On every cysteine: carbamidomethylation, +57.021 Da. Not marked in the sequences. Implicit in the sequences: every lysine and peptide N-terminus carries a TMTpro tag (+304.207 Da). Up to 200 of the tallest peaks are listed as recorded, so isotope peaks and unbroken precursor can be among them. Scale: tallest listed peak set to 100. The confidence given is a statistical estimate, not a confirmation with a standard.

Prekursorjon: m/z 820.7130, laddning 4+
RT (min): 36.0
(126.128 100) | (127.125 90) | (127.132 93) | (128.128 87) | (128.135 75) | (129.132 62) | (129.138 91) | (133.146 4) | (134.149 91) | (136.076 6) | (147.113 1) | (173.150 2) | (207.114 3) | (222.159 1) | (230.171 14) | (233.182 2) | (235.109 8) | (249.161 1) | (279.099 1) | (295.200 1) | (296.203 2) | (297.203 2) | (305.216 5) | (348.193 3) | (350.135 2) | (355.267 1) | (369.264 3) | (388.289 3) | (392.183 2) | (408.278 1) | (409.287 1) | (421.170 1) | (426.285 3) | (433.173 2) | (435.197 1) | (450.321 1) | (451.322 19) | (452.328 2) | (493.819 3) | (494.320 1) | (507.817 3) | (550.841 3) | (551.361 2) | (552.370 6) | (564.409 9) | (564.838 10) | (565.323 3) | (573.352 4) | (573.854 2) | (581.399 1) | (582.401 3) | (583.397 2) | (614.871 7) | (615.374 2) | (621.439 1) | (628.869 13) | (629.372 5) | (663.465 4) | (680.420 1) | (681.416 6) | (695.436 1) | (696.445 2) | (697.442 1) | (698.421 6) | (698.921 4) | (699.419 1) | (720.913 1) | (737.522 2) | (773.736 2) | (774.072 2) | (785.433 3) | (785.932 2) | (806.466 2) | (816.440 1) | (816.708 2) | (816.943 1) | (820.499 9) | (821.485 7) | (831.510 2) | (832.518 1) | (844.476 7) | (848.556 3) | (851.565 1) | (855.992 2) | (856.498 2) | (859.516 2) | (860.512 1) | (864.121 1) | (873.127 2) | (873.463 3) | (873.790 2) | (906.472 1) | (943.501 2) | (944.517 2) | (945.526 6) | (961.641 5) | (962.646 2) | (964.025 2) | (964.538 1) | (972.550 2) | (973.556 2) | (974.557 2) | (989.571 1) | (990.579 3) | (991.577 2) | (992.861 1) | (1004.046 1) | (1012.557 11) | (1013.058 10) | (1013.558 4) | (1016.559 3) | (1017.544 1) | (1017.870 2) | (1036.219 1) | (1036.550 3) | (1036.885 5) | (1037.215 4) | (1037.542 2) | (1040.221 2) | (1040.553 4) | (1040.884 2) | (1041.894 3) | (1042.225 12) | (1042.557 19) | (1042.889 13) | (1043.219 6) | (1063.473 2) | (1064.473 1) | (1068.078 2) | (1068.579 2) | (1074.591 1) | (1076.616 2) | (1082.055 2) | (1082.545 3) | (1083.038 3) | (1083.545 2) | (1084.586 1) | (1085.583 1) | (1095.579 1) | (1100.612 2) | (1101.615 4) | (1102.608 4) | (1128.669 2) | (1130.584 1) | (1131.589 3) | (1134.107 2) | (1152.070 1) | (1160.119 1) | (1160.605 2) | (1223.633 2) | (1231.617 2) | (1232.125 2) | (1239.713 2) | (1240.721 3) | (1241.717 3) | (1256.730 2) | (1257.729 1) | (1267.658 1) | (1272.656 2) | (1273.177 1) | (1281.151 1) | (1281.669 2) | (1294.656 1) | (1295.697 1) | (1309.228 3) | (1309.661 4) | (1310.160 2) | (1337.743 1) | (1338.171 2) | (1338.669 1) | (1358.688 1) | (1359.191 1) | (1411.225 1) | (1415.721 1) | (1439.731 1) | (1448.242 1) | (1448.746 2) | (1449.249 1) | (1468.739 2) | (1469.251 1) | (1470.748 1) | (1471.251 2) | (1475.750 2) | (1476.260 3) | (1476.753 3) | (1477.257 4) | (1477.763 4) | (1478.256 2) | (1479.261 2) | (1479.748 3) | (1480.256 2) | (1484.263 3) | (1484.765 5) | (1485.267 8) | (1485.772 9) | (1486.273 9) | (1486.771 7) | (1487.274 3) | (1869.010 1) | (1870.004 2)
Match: KNYNQPSEVTDRYDLGQVIK 0.99
PTMs: only the fixed ones; Mass error: +4.5 ppm; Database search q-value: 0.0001; Species: Mus musculus
Matched peaks:
m/z 126.128: reporter ion
m/z 127.125: reporter ion
m/z 127.132: reporter ion
m/z 128.128: reporter ion
m/z 128.135: reporter ion
m/z 129.132: reporter ion
m/z 129.138: reporter ion
m/z 133.146: reporter ion
m/z 134.149: reporter ion
m/z 136.076: immonium Y
m/z 305.216: cleaved tag
m/z 369.264: b1(2+)
m/z 392.183: internal YDL
m/z 426.285: b2(2+)
m/z 435.197: internal DRY
m/z 451.322: y1
m/z 452.328: y1 iso1
m/z 507.817: b3(2+)
m/z 564.409: y2
m/z 564.838: b4(2+)
m/z 628.869: b5(2+)
m/z 629.372: b5(2+) iso1
m/z 698.421: y9(2+)
m/z 698.921: y9(2+) iso1
m/z 699.419: y9(2+) iso2
m/z 720.913: b7(2+)
m/z 737.522: b1
m/z 773.736: b14(3+)
m/z 774.072: b14(3+) iso1
m/z 785.433: b8(2+)
m/z 785.932: b8(2+) iso1
m/z 806.466: y11(2+)
m/z 848.556: y5
m/z 851.565: b2
m/z 855.992: y12(2+)
m/z 856.498: y12(2+) iso1
m/z 873.127: b17(3+)
m/z 873.463: b17(3+) iso1
m/z 873.790: b17(3+) iso2
m/z 961.641: y6
m/z 962.646: y6 iso1
m/z 964.025: y14(2+)
m/z 1004.046: y15-17(2+)
m/z 1012.557: y15(2+)
m/z 1013.058: y15(2+) iso1
m/z 1013.558: y15(2+) iso2
m/z 1068.078: y16-17(2+)
m/z 1068.579: y16-17(2+) iso1
m/z 1128.669: b4
m/z 1256.730: b5
m/z 1257.729: b5 iso1

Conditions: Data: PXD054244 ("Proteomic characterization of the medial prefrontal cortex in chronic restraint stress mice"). This one is from Mus musculus. Sample details: material: medial prefrontal cortex. Protein digestion was performed with trypsin. Acquisition was done on Orbitrap Fusion Lumos.